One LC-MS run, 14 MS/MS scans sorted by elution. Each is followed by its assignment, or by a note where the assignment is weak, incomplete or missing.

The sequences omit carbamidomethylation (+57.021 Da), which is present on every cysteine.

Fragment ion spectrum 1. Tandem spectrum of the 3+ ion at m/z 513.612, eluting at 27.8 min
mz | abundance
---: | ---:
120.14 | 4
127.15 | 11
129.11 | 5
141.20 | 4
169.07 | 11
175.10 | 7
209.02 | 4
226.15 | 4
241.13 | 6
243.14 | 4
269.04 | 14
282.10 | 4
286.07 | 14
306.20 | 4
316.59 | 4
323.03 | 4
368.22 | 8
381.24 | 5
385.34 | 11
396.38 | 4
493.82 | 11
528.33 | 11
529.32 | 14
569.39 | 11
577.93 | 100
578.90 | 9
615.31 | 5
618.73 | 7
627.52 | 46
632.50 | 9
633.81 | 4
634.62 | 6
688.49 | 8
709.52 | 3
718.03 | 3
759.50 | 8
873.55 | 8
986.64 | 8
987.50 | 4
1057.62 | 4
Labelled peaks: 175.10 = y1 +R, 528.33 = y4 +PQK, 688.49 = y5 +C, 759.50 = y6 +A, 873.55 = y7 +N, 986.64 = y8 +L, 493.82 = y8++, 1057.62 = y9 +A, 529.32 = y9++, 577.93 = y10++ +P, 627.52 = y11++ +V, 385.34 = b3 +NK(+43.01)V, 368.22 = b3-NH3, 987.50 = y8 isotope
Best hit: NK(+43.01)VPALNACPQKR (confidence 0.70); else (+43.01)-NKVPALNACPQKR (confidence 0.20)
Too few site-determining ions to place the modification firmly.
Protein match: Small ribosomal subunit protein uS12 (rpsL, A9W4P6); Residues: 19-31

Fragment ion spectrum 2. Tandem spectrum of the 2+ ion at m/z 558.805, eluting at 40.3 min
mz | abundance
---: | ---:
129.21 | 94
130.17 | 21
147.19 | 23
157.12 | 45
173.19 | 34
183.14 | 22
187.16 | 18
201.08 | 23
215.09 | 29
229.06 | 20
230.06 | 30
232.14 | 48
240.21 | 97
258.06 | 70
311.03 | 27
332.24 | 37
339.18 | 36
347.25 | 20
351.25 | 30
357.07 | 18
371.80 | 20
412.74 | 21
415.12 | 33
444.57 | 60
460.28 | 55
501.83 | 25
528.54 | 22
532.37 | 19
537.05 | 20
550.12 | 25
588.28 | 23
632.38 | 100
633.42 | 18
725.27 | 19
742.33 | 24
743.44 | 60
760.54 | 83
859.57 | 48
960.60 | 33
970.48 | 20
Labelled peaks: 147.19 = y1 +K, 332.24 = y3 +GQ, 460.28 = y4 +Q, 632.38 = y6 +TA, 760.54 = y7 +Q, 859.57 = y8 +V, 960.60 = y9 +T, 157.12 = b1 +(+43.01)-L, 258.06 = b2 +T, 970.48 = b9, 742.33 = y7-H2O, 371.80 = y7-H2O++, 240.21 = b2-H2O, 339.18 = b3-H2O, 230.06 = a2, 129.21 = a1 or y1-H2O, 550.12 = parent-H2O++, 633.42 = y6 isotope
Best hit: (+43.01)-LTVQTAQGQK (confidence 0.90)
Residues the ladder does not order: T5-A6, G8-Q9

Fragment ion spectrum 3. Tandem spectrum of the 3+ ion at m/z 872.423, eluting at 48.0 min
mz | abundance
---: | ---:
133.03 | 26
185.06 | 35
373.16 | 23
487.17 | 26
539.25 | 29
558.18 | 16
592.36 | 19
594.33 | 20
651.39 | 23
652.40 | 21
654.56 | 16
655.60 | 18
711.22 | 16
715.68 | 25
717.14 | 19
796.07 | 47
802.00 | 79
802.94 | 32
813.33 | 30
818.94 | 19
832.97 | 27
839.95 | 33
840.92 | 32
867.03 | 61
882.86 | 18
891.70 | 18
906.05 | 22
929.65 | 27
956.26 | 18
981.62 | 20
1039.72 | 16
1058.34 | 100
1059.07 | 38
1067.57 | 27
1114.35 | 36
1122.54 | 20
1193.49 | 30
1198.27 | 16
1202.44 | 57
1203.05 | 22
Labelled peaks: 539.25 = y5, 1067.57 = y10, 813.33 = y15++, 956.26 = y18++ +TGK, 1058.34 = y20++ +GF, 1122.54 = y21++ +Q, 1202.44 = y22++ +C, 802.00 = y22+++, 373.16 = b3 +VIC, 558.18 = b5 +QG, 882.86 = b16++, 655.60 = b18+++ +QA, 185.06 = a2
Best hit: VICQGFTGKN(+0.98)GTFHSEQAIAYGTK (confidence 0.90)
Protein match: Succinate--CoA ligase [ADP-forming] subunit alpha (sucD, A0AAX3WME1); Residues: 11-34; Residues the ladder does not order: V1-I2, T7-K9, N10-H14, S15-E16, Q17-A18, A20-K24

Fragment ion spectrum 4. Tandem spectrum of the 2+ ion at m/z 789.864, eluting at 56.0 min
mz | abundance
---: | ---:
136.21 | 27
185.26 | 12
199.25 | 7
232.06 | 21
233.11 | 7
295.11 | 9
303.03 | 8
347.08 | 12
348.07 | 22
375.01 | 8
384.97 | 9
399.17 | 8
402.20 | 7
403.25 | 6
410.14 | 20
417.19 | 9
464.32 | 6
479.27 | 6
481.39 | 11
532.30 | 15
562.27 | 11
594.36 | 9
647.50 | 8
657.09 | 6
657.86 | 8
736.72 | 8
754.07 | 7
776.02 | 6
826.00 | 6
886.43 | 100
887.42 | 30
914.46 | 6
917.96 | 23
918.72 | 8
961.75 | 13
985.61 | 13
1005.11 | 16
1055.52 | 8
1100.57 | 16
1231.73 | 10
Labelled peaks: 232.06 = y2 +GR, 347.08 = y3 +N(+0.98), 532.30 = y5 +NA, 647.50 = y6 +D, 886.43 = y9 +PAA, 985.61 = y10 +V, 1100.57 = y11 +D, 1231.73 = y12 +M, 185.26 = b2 +LA, 348.07 = b3 +Y, 479.27 = b4 +M, 594.36 = b5 +D, 914.46 = b9-H2O, 136.21 = Imm-Y, 887.42 = y9 isotope
Best hit: LAYMDVPAADNAN(+0.98)GR (confidence 0.70); else LAYMDVPAADN(+0.98)ANGR (confidence 0.25)
Too few site-determining ions to place the modification firmly.

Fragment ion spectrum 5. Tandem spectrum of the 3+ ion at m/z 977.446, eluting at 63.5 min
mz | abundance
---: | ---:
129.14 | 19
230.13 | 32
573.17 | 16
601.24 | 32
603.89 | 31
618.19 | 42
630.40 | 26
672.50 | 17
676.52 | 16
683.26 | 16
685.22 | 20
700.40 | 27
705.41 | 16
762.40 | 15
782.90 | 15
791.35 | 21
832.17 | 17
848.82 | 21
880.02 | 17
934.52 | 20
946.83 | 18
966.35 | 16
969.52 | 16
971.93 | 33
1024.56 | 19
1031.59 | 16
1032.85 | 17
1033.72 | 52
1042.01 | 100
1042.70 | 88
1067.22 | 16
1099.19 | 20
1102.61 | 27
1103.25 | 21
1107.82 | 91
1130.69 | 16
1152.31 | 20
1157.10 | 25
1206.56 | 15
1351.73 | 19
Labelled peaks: 630.40 = y5, 1206.56 = y10, 603.89 = y10++, 1042.01 = y18++, 1107.82 = y19++ +M, 1157.10 = y20++ +V, 618.19 = b5, 1130.69 = b10, 129.14 = y1-H2O, 700.40 = b6-NH3, 601.24 = y15+++ or b5-NH3
Best hit: SDDNWVMPGKNYDSN(+0.98)NFSDLKQINK (confidence 0.70); else SDDNWVMPGKN(+0.98)YDSNNFSDLKQINK (confidence 0.10)
Too few site-determining ions to place the modification firmly.

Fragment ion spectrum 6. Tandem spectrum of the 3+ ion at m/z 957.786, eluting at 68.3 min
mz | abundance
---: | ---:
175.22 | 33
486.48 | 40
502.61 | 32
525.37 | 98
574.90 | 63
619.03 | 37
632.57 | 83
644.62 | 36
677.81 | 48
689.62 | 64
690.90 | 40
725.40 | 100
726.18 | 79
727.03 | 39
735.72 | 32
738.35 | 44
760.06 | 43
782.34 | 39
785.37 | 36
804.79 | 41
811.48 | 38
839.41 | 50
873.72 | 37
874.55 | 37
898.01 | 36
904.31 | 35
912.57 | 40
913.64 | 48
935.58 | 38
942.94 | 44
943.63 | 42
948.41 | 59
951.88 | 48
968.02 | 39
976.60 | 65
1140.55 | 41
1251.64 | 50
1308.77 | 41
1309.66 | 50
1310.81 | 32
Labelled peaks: 175.22 = y1 +R, 976.60 = y9, 1251.64 = y12 +SGM, 1308.77 = y13 +G, 804.79 = y16++ +DAI, 486.48 = b4, 912.57 = b8, 525.37 = b9++ +H, 574.90 = b10++ +V, 725.40 = b13++ +DDA, 782.34 = b14++ +I, 948.41 = b18++, 632.57 = b11++ or b18+++, 951.88 = parent-H2O+++
Best hit: DRVDQALNHVDDAIGSGMATSANLEDR via the M+1 peak (confidence 0.90)
Residues the ladder does not order: D1-D4, Q5-N8, D12-A13, S16-M18, A19-D26

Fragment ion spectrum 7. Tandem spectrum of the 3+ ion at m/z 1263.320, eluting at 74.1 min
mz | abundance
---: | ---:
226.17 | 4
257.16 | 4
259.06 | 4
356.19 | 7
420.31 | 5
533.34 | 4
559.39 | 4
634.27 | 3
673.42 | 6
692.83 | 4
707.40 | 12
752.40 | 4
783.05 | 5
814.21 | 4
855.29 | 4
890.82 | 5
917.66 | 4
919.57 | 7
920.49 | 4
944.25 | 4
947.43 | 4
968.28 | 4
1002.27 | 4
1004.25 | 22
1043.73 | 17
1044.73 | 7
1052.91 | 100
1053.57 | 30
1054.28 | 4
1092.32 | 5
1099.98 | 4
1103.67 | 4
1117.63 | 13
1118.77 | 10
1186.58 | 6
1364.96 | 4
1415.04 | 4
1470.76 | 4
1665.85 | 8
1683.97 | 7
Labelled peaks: 919.57 = y9, 1117.63 = y11 +PT, 559.39 = y11++, 707.40 = y14++ +PAQ, 1004.25 = y20++, 1052.91 = y21++ +P, 356.19 = b3 +VQQ, 1683.97 = b15, 1053.57 = y30-H2O+++, 1665.85 = b15-H2O, 920.49 = y9 isotope, 1118.77 = y11 isotope
Best hit: VQQALAYTSEHLQLTPPPQIGTPAQPTPASEMGTVK via the M+1 peak (confidence 0.60)

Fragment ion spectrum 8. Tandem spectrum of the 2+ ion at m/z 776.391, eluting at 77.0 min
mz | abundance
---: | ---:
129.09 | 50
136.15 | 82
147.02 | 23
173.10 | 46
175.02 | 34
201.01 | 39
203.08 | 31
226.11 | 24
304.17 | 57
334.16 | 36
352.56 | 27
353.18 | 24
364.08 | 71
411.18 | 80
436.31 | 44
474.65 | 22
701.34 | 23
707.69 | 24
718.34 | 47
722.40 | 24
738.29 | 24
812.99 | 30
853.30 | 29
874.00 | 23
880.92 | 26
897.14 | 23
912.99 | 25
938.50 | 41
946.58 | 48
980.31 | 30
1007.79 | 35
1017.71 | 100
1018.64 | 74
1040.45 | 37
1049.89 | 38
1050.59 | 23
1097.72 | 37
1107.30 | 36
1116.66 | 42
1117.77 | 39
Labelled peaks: 175.02 = y1 +R, 304.17 = y2 +E, 718.34 = y6, 946.58 = y8 +DL, 1017.71 = y9 +A, 1116.66 = y10 +V, 201.01 = b2 +SL, 364.08 = b3 +Y, 701.34 = y6-NH3, 173.10 = a2, 136.15 = Imm-Y, 1018.64 = y9 isotope
Best hit: SLYAVADLDALDER via the M+1 peak (confidence 0.99)
Protein match: Alpha-1,4-glucan:maltose-1-phosphate maltosyltransferase (glgE, A0A1S1P9N9); Residues: 76-89; Residues the ladder does not order: S1-L2, D7-L8, D9-D12

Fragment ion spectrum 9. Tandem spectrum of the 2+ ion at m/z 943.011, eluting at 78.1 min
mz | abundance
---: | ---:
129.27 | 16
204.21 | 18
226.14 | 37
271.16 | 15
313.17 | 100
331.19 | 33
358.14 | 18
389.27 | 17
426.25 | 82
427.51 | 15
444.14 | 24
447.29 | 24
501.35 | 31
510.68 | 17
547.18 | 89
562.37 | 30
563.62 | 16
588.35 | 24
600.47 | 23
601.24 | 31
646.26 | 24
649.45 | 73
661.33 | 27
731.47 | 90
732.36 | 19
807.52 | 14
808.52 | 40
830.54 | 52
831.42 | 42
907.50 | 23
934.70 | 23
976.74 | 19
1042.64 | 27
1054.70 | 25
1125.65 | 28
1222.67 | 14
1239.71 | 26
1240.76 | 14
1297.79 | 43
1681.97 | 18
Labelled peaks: 731.47 = y7, 830.54 = y8 +V, 1042.64 = y10 +VL, 601.24 = y12++ +GT, 1297.79 = y13 +P, 649.45 = y13++, 331.19 = b3 +(+43.01)-TVS, 444.14 = b4 +I, 501.35 = b5 +G, 588.35 = b6 +S, 1125.65 = y11-H2O, 226.14 = b2-H2O, 313.17 = b3-H2O, 426.25 = b4-H2O, 732.36 = y7 isotope
Best hit: (+43.01)-TVSIGSPGTVLVSGGQQVR (confidence 0.40)

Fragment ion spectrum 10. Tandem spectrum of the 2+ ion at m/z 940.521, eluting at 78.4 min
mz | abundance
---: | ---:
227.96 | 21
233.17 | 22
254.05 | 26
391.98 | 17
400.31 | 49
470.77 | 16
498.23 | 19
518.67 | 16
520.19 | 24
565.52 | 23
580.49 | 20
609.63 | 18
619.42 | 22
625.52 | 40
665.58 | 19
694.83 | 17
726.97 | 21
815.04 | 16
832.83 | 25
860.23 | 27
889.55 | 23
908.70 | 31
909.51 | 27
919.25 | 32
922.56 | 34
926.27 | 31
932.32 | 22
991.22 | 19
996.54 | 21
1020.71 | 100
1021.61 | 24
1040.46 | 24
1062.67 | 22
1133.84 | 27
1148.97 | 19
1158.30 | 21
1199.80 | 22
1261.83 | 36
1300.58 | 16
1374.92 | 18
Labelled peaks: 400.31 = y4, 625.52 = y6 +PQ, 1020.71 = y10, 1133.84 = y11 +L, 1261.83 = y12 +Q, 1374.92 = y13 +L, 619.42 = b6, 1021.61 = y10 isotope
Best hit: VGAN(+0.98)YLQLPINAPQPGVK (confidence 0.85)
Protein match: Catalase (katA, A0A1S1NVM4); Residues: 352-369; Residues the ladder does not order: V1-Y5, P9-A12, P13-Q14, P15-K18

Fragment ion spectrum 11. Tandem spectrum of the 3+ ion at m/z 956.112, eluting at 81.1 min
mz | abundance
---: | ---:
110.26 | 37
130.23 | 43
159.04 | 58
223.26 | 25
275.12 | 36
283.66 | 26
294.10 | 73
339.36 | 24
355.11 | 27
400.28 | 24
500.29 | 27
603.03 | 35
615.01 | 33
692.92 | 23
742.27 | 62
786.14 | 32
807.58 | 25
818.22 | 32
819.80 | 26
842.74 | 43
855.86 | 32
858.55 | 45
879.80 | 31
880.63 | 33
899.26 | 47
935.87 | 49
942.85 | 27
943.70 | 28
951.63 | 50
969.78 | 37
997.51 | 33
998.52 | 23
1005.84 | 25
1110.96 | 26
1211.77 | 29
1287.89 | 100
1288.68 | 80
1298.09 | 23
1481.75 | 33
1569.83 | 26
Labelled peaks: 742.27 = y6, 692.92 = y12++, 1481.75 = y13 +P, 842.74 = y15++ +DS, 858.55 = y22+++, 294.10 = b2 +(+43.01)-IH, 997.51 = b8, 1569.83 = b13, 819.80 = b14-H2O++, 879.80 = b15++ or y7, 935.87 = y16++ or b16-H2O++, 1110.96 = b19-NH3++ or b19-H2O++, 110.26 = Imm-H, 159.04 = Imm-W, 998.52 = b8 isotope
Best hit: (+43.01)-IHPEQGEYWDSPSSTMVHLYGYVK (confidence 0.35)

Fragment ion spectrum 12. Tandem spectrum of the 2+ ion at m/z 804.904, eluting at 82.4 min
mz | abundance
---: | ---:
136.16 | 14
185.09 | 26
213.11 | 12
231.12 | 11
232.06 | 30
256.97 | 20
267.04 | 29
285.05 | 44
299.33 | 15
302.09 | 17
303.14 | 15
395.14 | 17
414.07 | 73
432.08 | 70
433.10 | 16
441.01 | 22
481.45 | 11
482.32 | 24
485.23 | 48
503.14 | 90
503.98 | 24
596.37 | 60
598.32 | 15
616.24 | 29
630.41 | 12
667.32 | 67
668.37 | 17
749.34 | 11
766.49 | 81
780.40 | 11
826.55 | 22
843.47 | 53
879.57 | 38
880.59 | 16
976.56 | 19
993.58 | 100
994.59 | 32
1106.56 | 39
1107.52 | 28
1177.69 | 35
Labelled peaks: 232.06 = y2 +GR, 395.14 = y3 +Y, 482.32 = y4 +S, 596.37 = y5 +N, 667.32 = y6 +A, 766.49 = y7 +V, 879.57 = y8 +L, 993.58 = y9 +N, 1106.56 = y10 +I, 1177.69 = y11 +A, 432.08 = b4, 503.14 = b5 +A, 616.24 = b6 +I, 843.47 = b8 +NL, 749.34 = y7-NH3, 976.56 = y9-NH3, 285.05 = b3-H2O, 414.07 = b4-H2O, 485.23 = b5-H2O, 598.32 = b6-H2O, 826.55 = b8-NH3, 136.16 = Imm-Y, 433.10 = b4 isotope, 503.98 = b5 isotope, 668.37 = y6 isotope, 880.59 = y8 isotope, 994.59 = y9 isotope, 1107.52 = y10 isotope
Best hit: (+43.01)-GTTEAINLVANSYGR (confidence 0.85)
Residues the ladder does not order: G1-E4, G14-R15

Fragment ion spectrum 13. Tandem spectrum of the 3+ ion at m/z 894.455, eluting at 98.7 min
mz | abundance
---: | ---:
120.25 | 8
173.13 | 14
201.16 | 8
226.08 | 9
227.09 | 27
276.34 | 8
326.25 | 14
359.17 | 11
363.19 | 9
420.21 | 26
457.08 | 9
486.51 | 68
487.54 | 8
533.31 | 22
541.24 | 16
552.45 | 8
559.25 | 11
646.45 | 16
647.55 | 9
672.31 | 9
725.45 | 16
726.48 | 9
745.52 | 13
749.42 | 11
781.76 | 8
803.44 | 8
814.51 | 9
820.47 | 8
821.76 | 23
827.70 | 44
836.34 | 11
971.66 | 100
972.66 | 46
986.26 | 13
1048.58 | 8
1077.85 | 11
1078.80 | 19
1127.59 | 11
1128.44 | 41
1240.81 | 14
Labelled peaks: 363.19 = y3 +STR, 420.21 = y4 +G, 533.31 = y5 +I, 646.45 = y6 +L, 745.52 = y7 +V, 971.66 = y9 +PE, 486.51 = y9++, 359.17 = b4, 559.25 = b6 +TV, 672.31 = b7 +L, 814.51 = b9 +AA, 1128.44 = b12 +EGQ, 781.76 = b16++, 541.24 = b6-H2O, 725.45 = b8-H2O, 647.55 = y6 isotope, 726.48 = b8-H2O isotope, 972.66 = y9 isotope
Best hit: TGEATVLAAEGQFTDAM(+15.99)PEVLIGSTR via the M+1 peak (confidence 0.90)
Protein match: Formaldehyde activating enzyme homolog (fae, A0A2N9AUZ8); Residues: 11-36; Residues the ladder does not order: T1-A4, T5-V6, E10-Q12, F13-A16, P18-E19, S24-R26

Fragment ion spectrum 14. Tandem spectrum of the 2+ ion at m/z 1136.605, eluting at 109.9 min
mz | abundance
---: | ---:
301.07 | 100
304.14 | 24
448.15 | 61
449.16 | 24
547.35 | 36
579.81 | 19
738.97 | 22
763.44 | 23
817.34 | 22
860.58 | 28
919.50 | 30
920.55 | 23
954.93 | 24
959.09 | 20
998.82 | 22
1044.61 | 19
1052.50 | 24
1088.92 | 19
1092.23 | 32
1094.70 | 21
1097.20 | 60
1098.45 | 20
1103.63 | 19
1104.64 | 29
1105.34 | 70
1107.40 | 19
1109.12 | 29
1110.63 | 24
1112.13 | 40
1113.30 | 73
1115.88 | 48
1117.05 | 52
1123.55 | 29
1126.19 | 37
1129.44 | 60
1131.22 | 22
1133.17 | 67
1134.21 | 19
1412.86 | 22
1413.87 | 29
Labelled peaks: 763.44 = y7, 919.50 = y9 +GV, 1103.63 = y11 +LA, 1412.86 = y14 +PLV, 301.07 = b3 +(+43.01)-TVG, 547.35 = b5 +FV, 860.58 = b8 +ANQ, 1052.50 = b10-H2O, 448.15 = y4 or b4
Best hit: (+43.01)-TVGFVANQPLVLAGVLDSDASR (confidence 0.40)

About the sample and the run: Taxon: Methylorubrum extorquens PA1. Recorded for this sample: strain: PA1; material: bacterial cells. enzyme=trypsin. The spectra come from Orbitrap Fusion, and fragmentation was by HCD. Fragment m/z values are accurate only to about 0.5.